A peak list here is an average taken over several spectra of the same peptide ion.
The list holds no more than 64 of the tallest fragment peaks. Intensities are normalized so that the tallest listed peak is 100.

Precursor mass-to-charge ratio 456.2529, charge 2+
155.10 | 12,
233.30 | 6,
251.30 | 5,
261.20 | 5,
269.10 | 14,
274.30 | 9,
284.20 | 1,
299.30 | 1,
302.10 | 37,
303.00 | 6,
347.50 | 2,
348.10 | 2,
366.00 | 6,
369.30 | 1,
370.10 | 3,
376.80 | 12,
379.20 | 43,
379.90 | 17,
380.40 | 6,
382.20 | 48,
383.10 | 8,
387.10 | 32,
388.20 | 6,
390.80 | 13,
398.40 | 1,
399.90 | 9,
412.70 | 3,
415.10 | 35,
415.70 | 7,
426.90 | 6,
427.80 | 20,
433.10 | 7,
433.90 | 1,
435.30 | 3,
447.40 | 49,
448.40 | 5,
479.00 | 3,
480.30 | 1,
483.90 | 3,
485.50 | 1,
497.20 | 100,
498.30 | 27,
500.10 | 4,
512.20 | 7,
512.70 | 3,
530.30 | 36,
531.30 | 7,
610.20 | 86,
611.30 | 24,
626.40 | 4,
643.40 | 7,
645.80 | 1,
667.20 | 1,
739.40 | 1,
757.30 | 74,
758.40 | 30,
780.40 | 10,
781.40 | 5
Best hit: GPFIDLHL [very high]
PTMs: none; Molecular formula: C44H66N10O11; Calculated monoisotopic mass: 910.4913 Da; Matched intensity: 80%; Source protein: Small ribosomal subunit protein uS19 (rpsS, P0A7U3); Residues the ladder does not order: none
Ions assigned: 155.10 -> b2, 269.10 -> y2, 274.30 -> a3, 302.10 -> b3, 379.20 -> y6(2+), 382.20 -> y3, 383.10 -> y3 M+1, 390.80 -> b7(2+), 415.10 -> b4, 427.80 -> y7(2+), 447.40 -> precursor-18(2+), 497.20 -> y4, 498.30 -> y4 M+1, 512.20 -> b5-18, 530.30 -> b5, 531.30 -> b5 M+1, 610.20 -> y5, 611.30 -> y5 M+1, 643.40 -> b6, 757.30 -> y6, 758.40 -> y6 M+1, 780.40 -> b7, 781.40 -> b7 M+1

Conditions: Origin (species): Escherichia coli. Fragmentation mode: CID. Low-resolution MS/MS; allow 0.5 m/z on fragment masses.